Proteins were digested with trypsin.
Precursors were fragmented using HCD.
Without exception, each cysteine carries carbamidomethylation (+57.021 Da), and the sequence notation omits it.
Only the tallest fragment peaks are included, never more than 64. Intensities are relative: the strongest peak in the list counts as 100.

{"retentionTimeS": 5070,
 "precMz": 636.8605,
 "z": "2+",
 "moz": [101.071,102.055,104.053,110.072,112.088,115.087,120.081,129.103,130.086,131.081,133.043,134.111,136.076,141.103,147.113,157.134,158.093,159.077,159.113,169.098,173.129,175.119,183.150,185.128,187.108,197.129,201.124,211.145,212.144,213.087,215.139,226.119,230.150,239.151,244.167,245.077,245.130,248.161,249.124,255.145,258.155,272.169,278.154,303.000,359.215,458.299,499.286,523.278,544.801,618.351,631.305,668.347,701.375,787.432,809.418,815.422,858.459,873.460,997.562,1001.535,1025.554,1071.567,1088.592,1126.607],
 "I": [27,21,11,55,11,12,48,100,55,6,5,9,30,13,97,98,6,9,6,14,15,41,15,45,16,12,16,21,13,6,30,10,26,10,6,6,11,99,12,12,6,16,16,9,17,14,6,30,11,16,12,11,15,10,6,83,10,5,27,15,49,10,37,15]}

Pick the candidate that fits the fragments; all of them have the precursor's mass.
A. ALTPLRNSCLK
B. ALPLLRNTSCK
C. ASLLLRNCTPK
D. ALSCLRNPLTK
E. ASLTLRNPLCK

ALSCLRNPLTK, candidate D. In terms of matched b and y ions, the counts are 5 for A, 5 for B, 4 for C, 10 for D and 4 for E.

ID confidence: good
Annotated peaks: 147.113 is y(1) | 248.161 is y(2) | 458.299 is y(4) | 1088.592 is y(9) | 544.801 is y(9)(2+) | 185.128 is b(2) | 701.375 is b(6) | 815.422 is b(7) | 1025.554 is b(9) | 1126.607 is b(10) | 129.103 is y(1)-H2O | 130.086 is y(1)-NH3 | 230.150 is y(2)-H2O | 1071.567 is y(9)-NH3 | 157.134 is a(2) | 244.167 is a(3) | 997.562 is a(9) | 173.129 is int(LS-CO) | 183.150 is int(PL-CO) | 197.129 is int(LT-H2O) | 201.124 is int(LS) | 211.145 is int(PL) | 215.139 is int(LT) | 112.088 is immonium R-NH3 | 133.043 is immonium C(cam)